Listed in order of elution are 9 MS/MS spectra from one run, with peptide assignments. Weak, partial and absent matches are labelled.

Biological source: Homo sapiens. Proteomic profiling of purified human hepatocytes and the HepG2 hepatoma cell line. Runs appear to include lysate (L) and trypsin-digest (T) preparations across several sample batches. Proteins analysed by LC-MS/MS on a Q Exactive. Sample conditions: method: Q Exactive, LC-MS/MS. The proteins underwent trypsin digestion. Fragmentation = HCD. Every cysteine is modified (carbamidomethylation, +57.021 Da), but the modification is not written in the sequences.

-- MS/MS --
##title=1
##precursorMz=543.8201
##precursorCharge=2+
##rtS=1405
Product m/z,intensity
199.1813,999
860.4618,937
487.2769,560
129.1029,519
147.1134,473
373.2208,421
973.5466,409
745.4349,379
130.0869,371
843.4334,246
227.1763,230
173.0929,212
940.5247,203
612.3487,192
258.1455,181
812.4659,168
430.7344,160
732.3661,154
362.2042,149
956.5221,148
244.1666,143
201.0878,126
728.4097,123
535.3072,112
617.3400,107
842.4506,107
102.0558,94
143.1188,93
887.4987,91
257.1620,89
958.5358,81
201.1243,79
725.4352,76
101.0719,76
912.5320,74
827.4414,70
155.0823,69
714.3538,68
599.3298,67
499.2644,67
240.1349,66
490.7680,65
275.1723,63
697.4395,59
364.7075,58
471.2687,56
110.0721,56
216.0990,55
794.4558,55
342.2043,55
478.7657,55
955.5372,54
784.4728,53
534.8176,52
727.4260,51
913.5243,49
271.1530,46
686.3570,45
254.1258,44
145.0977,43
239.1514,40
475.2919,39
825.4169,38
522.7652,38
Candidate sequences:
1) ILDNRISQK | confident
Calculated monoisotopic mass: 1085.6193 Da
Precursor error: +5.8 ppm
Matched intensity: 82%
Order not fixed by the main ion series: N4-R5
Identified fragments: y1 147.1134 | y2 275.1723 | y3 362.2042 | y4 475.2919 | y6 745.4349 | y6++ 373.2208 | y7 860.4618 | y7++ 430.7344 | y8 973.5466 | y8++ 487.2769 | b2 227.1763 | b3 342.2043 | b5 612.3487 | b6 725.4352 | b7 812.4659 | b8 940.5247 | y1-H2O 129.1029 | y1-NH3 130.0869 | y2-H2O 257.1620 | y2-NH3 258.1455 | y6-H2O 727.4260 | y6-NH3 728.4097 | y6-NH3++ 364.7075 | y7-H2O 842.4506 | y7-NH3 843.4334 | y8-H2O 955.5372 | y8-NH3 956.5221 | y8-NH3++ 478.7657 | b7-H2O 794.4558 | a2 199.1813 | a6 697.4395 | a7 784.4728 | a8 912.5320 | prec-H2O++ 534.8176 | prec-NH3++ 535.3072 | IS internal 201.1243 | SQ internal 216.0990 | NR internal 271.1530 | NRIS internal 471.2687 | LDNR internal 499.2644 | imm(Q) 101.0719

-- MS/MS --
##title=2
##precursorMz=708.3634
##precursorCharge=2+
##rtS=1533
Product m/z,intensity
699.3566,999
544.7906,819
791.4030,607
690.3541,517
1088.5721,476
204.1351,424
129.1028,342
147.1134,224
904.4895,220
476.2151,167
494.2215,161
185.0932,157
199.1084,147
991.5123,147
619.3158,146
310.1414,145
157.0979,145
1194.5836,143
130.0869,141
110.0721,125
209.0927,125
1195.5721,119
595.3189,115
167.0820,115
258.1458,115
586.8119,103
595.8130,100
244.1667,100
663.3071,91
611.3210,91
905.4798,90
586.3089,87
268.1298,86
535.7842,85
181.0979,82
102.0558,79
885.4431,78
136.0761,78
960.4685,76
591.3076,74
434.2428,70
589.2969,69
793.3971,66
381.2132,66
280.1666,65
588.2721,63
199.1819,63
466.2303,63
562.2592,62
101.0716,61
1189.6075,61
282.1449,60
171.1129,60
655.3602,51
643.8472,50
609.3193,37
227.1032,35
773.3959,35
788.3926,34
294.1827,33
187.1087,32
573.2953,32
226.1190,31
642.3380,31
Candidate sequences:
1) EPTPSLTASRGDGK | confident
Calculated monoisotopic mass: 1414.7052 Da
Precursor error: +5.0 ppm
Matched intensity: 74%
Order not fixed by the main ion series: E1-P2, S9-D12
Identified fragments: y1 147.1134 | y2 204.1351 | y6 619.3158 | y7 690.3541 | y8 791.4030 | y9 904.4895 | y10 991.5123 | y11 1088.5721 | y11++ 544.7906 | y12++ 595.3189 | b2 227.1032 | y1-H2O 129.1028 | y1-NH3 130.0869 | y2-NH3 187.1087 | y8-H2O 773.3959 | y11-H2O++ 535.7842 | y12-H2O++ 586.3089 | b2-H2O 209.0927 | b3-H2O 310.1414 | b5-H2O 494.2215 | b12-H2O 1194.5836 | b12-NH3 1195.5721 | a1 102.0558 | a2 199.1084 | prec-H2O++ 699.3566 | PS-CO internal 157.0979 | PS-H2O internal 167.0820 | PS internal 185.0932 | y12-H2O++ M+1 586.8119

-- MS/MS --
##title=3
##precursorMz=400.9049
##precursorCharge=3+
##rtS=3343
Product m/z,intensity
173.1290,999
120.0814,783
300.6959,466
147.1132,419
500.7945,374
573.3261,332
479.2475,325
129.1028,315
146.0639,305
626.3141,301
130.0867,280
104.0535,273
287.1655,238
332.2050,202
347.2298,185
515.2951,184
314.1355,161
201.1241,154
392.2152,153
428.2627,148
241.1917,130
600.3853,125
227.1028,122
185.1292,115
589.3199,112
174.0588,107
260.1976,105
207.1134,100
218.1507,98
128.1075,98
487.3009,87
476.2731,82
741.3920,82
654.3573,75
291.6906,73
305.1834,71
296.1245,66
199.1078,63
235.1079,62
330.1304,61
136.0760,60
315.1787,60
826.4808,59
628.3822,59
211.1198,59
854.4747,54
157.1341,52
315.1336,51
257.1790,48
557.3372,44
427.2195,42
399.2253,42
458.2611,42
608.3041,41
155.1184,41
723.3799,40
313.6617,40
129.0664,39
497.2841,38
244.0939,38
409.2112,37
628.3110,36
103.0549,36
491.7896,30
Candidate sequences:
1) SLARSIPESLK | confident
Calculated monoisotopic mass: 1199.6874 Da
Precursor error: +4.6 ppm
Matched intensity: 49%
Order not fixed by the main ion series: A3-R4
Identified fragments: y1 147.1132 | y2 260.1976 | y3 347.2298 | y4 476.2731 | y5 573.3261 | y5++ 287.1655 | y9++ 500.7945 | y10++ 557.3372 | b2 201.1241 | b4 428.2627 | b5 515.2951 | b6 628.3822 | b8 854.4747 | y1-H2O 129.1028 | y1-NH3 130.0867 | y4-H2O 458.2611 | y9-H2O++ 491.7896 | b5-H2O 497.2841 | a2 173.1290 | a5 487.3009 | a6 600.3853 | a8 826.4808 | PES-H2O internal 296.1245 | PES internal 314.1355 | ARS internal 315.1787 | SIPE internal 427.2195

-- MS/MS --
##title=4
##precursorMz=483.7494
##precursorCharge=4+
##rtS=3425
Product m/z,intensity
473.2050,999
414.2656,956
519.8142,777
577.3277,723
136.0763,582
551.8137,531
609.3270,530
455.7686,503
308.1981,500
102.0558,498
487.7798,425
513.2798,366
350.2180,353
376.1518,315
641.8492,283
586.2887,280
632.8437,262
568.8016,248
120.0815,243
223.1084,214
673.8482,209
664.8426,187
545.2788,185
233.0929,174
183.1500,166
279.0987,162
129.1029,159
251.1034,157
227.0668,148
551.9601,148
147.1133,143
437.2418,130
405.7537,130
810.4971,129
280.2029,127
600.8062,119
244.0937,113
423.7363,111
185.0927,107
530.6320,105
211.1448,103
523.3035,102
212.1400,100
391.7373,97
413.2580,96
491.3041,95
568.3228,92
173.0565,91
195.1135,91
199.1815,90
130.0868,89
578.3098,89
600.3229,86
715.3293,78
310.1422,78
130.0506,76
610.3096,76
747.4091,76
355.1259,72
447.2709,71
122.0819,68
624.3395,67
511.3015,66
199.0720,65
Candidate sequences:
1) YDPPLEDGAM[+15.9949]PSARLRK | confident
Calculated monoisotopic mass: 1930.9571 Da
Precursor error: +5.9 ppm
Matched intensity: 70%
Order not fixed by the main ion series: Y1-D2, P11-R16
Identified fragments: y1 147.1133 | y7++ 414.2656 | y8++ 487.7798 | y9++ 523.3035 | y10++ 551.8137 | y11++ 609.3270 | y12++ 673.8482 | y15+++ 551.9601 | b2 279.0987 | b3 376.1518 | b4 473.2050 | b5 586.2887 | b6 715.3293 | y1-H2O 129.1029 | y1-NH3 130.0868 | y7-NH3 810.4971 | y7-NH3++ 405.7537 | y9-CH4SO++ 491.3041 | y10-CH4SO++ 519.8142 | y11-CH4SO++ 577.3277 | y11-H2O++ 600.3229 | y12-CH4SO++ 641.8492 | y12-H2O++ 664.8426 | a2 251.1034 | DG internal 173.0565 | PL-CO internal 183.1500 | PS internal 185.0927 | PP internal 195.1135 | PL internal 211.1448 | DGA internal 244.0937 | PPL internal 308.1981 | DPP internal 310.1422 | PPLE internal 437.2418 | imm(E) 102.0558 | imm(Y) 136.0763

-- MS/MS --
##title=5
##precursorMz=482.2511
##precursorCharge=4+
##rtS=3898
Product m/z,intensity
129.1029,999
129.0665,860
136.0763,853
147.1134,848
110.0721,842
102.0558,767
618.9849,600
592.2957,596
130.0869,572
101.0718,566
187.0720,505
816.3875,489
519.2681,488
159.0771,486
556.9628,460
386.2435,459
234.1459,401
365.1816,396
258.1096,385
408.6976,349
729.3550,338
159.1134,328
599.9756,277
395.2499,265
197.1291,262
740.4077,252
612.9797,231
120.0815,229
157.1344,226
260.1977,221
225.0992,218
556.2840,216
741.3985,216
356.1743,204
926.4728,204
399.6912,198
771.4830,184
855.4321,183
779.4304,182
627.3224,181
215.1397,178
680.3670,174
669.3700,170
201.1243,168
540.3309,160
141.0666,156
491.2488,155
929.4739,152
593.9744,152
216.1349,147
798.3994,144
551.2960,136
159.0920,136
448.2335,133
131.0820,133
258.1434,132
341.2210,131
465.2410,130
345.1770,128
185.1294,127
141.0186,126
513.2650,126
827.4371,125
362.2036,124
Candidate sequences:
1) AGELARAQEALSHTEQSK | confident
Calculated monoisotopic mass: 1924.9603 Da
Precursor error: +7.8 ppm
Matched intensity: 68%
Order not fixed by the main ion series: A5-A7, Q8-E9
Identified fragments: y1 147.1134 | y2 234.1459 | y3 362.2036 | y4 491.2488 | y5 592.2957 | y6 729.3550 | y6++ 365.1816 | y7 816.3875 | y7++ 408.6976 | y8 929.4739 | y8++ 465.2410 | y14+++ 519.2681 | y15+++ 556.9628 | y16+++ 599.9756 | y17+++ 618.9849 | b2 129.0665 | b3 258.1096 | b7 669.3700 | b9 926.4728 | y1-H2O 129.1029 | y1-NH3 130.0869 | y2-H2O 216.1349 | y3-NH3 345.1770 | y6-H2O++ 356.1743 | y7-H2O++ 399.6912 | a2 101.0718 | LA-CO internal 157.1344 | GE-CO internal 159.0771 | LA internal 185.1294 | GE internal 187.0720 | LS internal 201.1243 | SH internal 225.0992 | imm(E) 102.0558 | imm(H) 110.0721

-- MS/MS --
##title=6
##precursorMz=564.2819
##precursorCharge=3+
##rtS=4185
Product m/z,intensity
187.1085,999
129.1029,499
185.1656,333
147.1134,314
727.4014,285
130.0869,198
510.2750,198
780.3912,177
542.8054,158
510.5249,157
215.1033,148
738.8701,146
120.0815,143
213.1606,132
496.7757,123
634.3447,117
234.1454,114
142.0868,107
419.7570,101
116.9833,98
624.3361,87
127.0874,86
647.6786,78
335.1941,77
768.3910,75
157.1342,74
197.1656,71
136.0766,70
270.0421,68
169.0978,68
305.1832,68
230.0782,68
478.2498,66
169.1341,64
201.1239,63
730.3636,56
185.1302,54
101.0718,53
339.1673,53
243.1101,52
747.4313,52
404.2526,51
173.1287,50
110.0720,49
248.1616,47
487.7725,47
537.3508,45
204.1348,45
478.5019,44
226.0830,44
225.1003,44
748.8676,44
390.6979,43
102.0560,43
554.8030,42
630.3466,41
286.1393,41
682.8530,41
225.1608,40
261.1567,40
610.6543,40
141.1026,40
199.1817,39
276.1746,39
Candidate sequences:
1) DVNDTGSFKPPEVASK | confident
Calculated monoisotopic mass: 1689.8210 Da
Precursor error: +1.7 ppm
Matched intensity: 46%
Order not fixed by the main ion series: D1-V2, N3-D4, T5-K9, P11-E12
Identified fragments: y1 147.1134 | y2 234.1454 | y3 305.1832 | y4 404.2526 | y6 630.3466 | y7 727.4014 | y12++ 624.3361 | y14++ 738.8701 | b2 215.1033 | y1-H2O 129.1029 | y1-NH3 130.0869 | y14-NH3++ 730.3636 | a2 187.1085 | imm(E) 102.0560 | imm(F) 120.0815

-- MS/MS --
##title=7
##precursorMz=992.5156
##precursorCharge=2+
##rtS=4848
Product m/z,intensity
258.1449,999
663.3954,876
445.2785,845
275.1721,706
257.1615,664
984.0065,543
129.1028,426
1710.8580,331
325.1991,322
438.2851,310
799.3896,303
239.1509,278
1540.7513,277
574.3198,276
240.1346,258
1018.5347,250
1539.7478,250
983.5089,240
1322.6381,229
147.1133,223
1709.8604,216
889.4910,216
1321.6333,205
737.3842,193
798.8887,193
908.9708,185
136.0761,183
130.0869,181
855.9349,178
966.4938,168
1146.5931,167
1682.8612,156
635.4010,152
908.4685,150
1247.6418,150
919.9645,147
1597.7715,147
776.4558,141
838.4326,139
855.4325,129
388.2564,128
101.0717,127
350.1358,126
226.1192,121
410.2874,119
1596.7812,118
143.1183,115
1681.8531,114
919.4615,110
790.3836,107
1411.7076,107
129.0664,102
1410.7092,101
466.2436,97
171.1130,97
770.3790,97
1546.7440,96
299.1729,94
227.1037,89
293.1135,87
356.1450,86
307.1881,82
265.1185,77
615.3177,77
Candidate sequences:
1) APRLPQPEEGATYEGIQK | likely
2) APRIPQPEEGATYEGIQK | unlikely
Leucine and isoleucine cannot be told apart here.
Identified fragments, taking the likeliest candidate: y1 147.1133 | y2 275.1721 | y3 388.2564 | y4 445.2785 | y5 574.3198 | y6 737.3842 | y7 838.4326 | y9 966.4938 | y12 1321.6333 | y14 1546.7440 | y16++ 908.4685 | b3 325.1991 | b4 438.2851 | b6 663.3954 | b8 889.4910 | b9 1018.5347 | b11 1146.5931 | b12 1247.6418 | b13 1410.7092 | b14 1539.7478 | b14++ 770.3790 | b15 1596.7812 | b15++ 798.8887 | b16 1709.8604 | b16++ 855.4325 | b17++ 919.4615 | y1-H2O 129.1028 | y1-NH3 130.0869 | y2-H2O 257.1615 | y2-NH3 258.1449 | b3-H2O 307.1881 | b12-H2O++ 615.3177 | a4 410.2874 | a6 635.4010 | a16 1681.8531 | prec-H2O++ 983.5089 | prec-NH3++ 984.0065 | GA internal 129.0664 | GI-CO internal 143.1183 | GI internal 171.1130 | PQ internal 226.1192 | PE internal 227.1037 | TY internal 265.1185 | YE internal 293.1135 | GIQ internal 299.1729 | YEG internal 350.1358 | PEE internal 356.1450 | imm(Q) 101.0717 | imm(Y) 136.0761 | b15++ M+1 799.3896 | b16++ M+1 855.9349 | y16++ M+1 908.9708 | b17++ M+1 919.9645 | y12 M+1 1322.6381 | b13 M+1 1411.7076 | b14 M+1 1540.7513 | b15 M+1 1597.7715 | a16 M+1 1682.8612 | b16 M+1 1710.8580

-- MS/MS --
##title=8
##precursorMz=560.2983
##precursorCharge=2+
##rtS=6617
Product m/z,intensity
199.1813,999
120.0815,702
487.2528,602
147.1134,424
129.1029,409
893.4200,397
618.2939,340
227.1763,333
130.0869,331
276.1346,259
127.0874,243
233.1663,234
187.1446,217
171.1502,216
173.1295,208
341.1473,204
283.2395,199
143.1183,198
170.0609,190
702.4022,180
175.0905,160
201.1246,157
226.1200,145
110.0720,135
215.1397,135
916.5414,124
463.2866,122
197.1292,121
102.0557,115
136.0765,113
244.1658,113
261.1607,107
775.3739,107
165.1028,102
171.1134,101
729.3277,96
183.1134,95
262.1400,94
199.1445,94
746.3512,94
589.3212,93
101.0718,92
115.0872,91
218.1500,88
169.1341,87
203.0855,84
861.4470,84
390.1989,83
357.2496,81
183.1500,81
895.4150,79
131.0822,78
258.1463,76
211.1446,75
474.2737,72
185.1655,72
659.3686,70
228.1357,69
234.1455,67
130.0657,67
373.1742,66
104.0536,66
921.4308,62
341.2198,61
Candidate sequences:
1) LIFQMPQN[+0.9840]K | probable
Calculated monoisotopic mass: 1118.5794 Da
Precursor error: +2.3 ppm
Matched intensity: 55%
Order not fixed by the main ion series: none
Identified fragments: y1 147.1134 | y2 262.1400 | y3 390.1989 | y4 487.2528 | y5 618.2939 | y6 746.3512 | y7 893.4200 | b2 227.1763 | y1-H2O 129.1029 | y1-NH3 130.0869 | y3-NH3 373.1742 | y6-NH3 729.3277 | a2 199.1813 | PQ internal 226.1200 | IF-CO internal 233.1663 | IF internal 261.1607 | FQ internal 276.1346 | PQN[+0.9840] internal 341.1473 | imm(Q) 101.0718 | imm(M) 104.0536 | imm(F) 120.0815

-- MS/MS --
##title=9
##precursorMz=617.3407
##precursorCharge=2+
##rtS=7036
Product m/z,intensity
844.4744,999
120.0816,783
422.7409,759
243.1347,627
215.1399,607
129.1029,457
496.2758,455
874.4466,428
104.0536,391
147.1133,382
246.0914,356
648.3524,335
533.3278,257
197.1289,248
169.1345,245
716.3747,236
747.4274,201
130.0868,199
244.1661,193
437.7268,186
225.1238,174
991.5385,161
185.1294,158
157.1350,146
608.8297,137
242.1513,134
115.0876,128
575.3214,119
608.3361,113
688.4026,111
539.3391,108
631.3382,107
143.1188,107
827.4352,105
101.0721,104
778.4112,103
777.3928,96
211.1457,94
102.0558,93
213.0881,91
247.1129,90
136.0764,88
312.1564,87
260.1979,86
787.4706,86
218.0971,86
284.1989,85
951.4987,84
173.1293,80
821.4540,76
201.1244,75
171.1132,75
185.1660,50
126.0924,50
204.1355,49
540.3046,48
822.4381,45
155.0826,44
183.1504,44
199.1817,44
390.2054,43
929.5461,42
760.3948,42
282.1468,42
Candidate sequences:
1) ELFPVDVMRK | confident
Calculated monoisotopic mass: 1232.6587 Da
Precursor error: +6.6 ppm
Matched intensity: 63%
Order not fixed by the main ion series: E1-L2, V7-R9
Identified fragments: y1 147.1133 | y4 533.3278 | y5 648.3524 | y6 747.4274 | y7 844.4744 | y7++ 422.7409 | y8 991.5385 | y8++ 496.2758 | b2 243.1347 | b3 390.2054 | y1-H2O 129.1029 | y1-NH3 130.0868 | b2-H2O 225.1238 | a1 102.0558 | a2 215.1399 | prec-H2O++ 608.3361 | prec-NH3++ 608.8297 | PV-CO internal 169.1345 | PV internal 197.1289 | PVD internal 312.1564 | imm(M) 104.0536 | imm(F) 120.0816